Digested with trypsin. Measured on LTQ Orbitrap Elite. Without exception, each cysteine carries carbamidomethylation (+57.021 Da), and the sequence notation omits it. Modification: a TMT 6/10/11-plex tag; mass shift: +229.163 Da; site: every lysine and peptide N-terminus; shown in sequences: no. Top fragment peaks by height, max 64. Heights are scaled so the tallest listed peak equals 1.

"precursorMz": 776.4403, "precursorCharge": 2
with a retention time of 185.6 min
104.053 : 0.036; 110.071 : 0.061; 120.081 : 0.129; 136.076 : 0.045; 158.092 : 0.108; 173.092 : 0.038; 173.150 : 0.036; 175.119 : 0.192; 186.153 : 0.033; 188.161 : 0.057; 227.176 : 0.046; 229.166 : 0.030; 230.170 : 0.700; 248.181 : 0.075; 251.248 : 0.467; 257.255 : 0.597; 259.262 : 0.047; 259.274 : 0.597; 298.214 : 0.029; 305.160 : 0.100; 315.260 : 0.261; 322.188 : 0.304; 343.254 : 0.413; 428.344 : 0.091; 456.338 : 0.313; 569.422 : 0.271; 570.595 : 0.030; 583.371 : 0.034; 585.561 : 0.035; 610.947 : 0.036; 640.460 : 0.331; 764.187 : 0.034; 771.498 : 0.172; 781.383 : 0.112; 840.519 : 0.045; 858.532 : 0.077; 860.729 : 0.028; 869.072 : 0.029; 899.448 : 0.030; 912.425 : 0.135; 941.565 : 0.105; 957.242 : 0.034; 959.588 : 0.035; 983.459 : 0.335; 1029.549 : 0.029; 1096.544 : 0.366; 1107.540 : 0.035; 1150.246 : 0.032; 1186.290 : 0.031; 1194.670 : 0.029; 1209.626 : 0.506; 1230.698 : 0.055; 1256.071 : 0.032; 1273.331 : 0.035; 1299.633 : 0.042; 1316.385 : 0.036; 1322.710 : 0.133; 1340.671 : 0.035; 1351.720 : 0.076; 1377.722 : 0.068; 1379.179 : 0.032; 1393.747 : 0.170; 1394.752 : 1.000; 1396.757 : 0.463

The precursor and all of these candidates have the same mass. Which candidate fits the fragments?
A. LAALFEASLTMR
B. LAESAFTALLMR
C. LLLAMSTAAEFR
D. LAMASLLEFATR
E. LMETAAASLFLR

Select C (LLLAMSTAAEFR). Matches (b and y ions) = 3 for A, 3 for B, 15 for C, 3 for D and 3 for E.

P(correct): 0.99
Identified fragments:
175.12 y_1
322.19 y_2
781.38 y_7
912.43 y_8
983.46 y_9
1096.54 y_10
1209.63 y_11
343.25 b_1
456.34 b_2
569.42 b_3
640.46 b_4
771.50 b_5
858.53 b_6
959.59 b_7
1230.70 b_10
158.09 y_1-NH3
305.16 y_2-NH3
840.52 b_6-H2O
941.57 b_7-H2O
315.26 a_1
428.34 a_2
173.09 int TA
227.18 int LL
298.21 int LLA
104.05 imm. M
120.08 imm. F
230.17 cleaved tag